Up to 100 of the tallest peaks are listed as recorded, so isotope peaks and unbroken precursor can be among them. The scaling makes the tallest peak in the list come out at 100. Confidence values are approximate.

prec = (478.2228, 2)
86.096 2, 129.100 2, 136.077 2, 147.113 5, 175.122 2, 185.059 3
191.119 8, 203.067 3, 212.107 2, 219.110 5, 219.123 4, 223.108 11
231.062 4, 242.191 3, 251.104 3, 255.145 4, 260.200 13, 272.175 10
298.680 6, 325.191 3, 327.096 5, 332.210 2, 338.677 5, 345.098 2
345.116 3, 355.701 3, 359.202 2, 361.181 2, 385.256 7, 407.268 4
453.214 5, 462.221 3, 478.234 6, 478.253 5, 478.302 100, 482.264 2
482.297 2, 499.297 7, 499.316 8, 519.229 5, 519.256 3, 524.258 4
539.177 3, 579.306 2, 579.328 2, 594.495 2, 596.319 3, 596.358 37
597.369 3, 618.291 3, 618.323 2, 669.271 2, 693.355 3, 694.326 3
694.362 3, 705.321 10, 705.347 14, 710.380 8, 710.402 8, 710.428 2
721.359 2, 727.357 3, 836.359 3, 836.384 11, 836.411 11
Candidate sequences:
1. SYSVC[Carbamidomethyl]SPR	90%
Chemical formula: C39H62N12O14S; Matched intensity: 13%; Backbone bonds with an ion: 6 of 7; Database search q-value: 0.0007; Organism: Homo sapiens; Neutral mass: 954.431 Da; Order not fixed by the main ion series: S1-Y2
Assigned peaks:
175.122	y1
272.175	y2
359.202	y3
519.229	y4
618.291	y5
705.347	y6
251.104	b2
255.145	y2-NH3
223.108	a2
136.077	imm(Y)

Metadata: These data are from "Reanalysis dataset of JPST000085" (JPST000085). The analysed material came from Homo sapiens. Sample details: strain: 585A1 induced pluripotent stem cell line; material: cells. The peptides result from digestion with trypsin. Instrument = TripleTOF 5600.